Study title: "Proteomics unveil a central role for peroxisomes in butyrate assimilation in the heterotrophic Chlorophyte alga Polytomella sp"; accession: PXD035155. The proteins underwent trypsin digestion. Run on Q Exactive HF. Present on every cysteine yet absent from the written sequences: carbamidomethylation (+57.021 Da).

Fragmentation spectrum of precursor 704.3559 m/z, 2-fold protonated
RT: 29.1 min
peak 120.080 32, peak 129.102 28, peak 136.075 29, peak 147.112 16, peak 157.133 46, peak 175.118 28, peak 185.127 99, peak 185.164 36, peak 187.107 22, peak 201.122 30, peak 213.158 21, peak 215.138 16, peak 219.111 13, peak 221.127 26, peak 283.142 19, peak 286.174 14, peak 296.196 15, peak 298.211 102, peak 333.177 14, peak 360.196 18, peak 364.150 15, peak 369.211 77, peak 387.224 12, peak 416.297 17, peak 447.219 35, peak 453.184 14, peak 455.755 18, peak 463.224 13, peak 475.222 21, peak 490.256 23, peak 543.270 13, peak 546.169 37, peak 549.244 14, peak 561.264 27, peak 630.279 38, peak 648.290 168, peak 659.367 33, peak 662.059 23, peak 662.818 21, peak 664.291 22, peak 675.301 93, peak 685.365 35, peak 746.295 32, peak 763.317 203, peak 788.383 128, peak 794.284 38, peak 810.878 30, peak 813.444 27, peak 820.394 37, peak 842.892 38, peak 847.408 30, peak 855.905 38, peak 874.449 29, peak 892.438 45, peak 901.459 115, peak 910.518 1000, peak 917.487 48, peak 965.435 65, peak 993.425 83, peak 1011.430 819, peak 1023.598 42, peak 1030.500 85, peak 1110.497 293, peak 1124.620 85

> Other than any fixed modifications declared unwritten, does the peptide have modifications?
Modifications to report: none.

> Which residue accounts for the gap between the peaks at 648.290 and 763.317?
The observed gap, 115.027, agrees with the residue mass of aspartate (D), 115.027.

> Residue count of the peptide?
13 residues.

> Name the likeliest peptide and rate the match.
ALLVTFDSNNDAK
Reliability: almost certain, 99%

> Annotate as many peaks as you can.
m/z 120.080: Imm-F
m/z 129.102: y1-H2O
m/z 147.112: y1
m/z 157.133: a2
m/z 185.127: b2
m/z 185.164: int. LV-CO
m/z 201.122: y2-NH3
m/z 213.158: int. LV
m/z 298.211: b3
m/z 333.177: y3
m/z 364.150: int. TFD
m/z 447.219: y4
m/z 561.264: y5
m/z 630.279: y6-H2O
m/z 648.290: y6
m/z 746.295: y7-NH3
m/z 763.317: y7
m/z 993.425: y9-H2O
m/z 1011.430: y9
m/z 1110.497: y10

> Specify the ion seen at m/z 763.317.
The peak at m/z 763.317 is y7: the last 7 residues (DSNNDAK), charge 1+.

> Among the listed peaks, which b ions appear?
b2 and b3.

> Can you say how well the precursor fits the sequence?
m/z (calc) = 704.3594; error = -4.9 ppm.